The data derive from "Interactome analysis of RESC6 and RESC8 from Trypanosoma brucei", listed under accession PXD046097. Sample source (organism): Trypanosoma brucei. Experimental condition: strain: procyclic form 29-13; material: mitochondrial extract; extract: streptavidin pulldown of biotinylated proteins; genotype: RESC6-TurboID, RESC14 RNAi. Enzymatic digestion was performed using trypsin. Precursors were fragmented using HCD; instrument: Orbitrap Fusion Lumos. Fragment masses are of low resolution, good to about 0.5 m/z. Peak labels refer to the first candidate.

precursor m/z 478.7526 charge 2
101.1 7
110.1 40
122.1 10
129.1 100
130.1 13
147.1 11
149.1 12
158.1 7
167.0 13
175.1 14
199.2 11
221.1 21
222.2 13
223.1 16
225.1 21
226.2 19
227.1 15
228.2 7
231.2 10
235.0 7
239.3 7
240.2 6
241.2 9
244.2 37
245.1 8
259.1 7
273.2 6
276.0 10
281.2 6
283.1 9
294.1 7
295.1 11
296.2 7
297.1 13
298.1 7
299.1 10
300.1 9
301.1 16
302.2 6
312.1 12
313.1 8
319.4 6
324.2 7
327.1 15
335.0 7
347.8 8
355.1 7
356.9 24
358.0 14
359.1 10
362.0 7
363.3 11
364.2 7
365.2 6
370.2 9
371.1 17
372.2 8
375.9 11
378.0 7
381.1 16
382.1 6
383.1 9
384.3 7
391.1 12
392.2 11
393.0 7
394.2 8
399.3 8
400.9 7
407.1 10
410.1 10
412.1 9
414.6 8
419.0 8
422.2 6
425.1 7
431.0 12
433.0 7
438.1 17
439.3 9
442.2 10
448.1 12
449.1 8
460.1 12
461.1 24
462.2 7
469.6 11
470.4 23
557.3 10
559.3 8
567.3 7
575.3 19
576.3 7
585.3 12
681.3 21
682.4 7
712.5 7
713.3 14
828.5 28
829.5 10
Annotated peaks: 147.1: y1, 244.2: y2, 381.1: y3, 567.3: y5, 681.3: y6, 828.5: y7, 276.0: b2, 713.3: b6, 129.1: y1-H2O, 259.1: b2-NH3, 559.3: b5-NH3, 101.1: a1, 110.1: imm H, 682.4: y6 13C, 829.5: y7 13C
Proposed peptide: KFNADHPK
P(correct): 0.99
Alternatives: -
Mods: none; Chemical formula: C43H65N13O12; Mass error: +3.2 ppm; Explained intensity: 27%; Taxon: Trypanosoma brucei; Measured neutral mass: 955.491 Da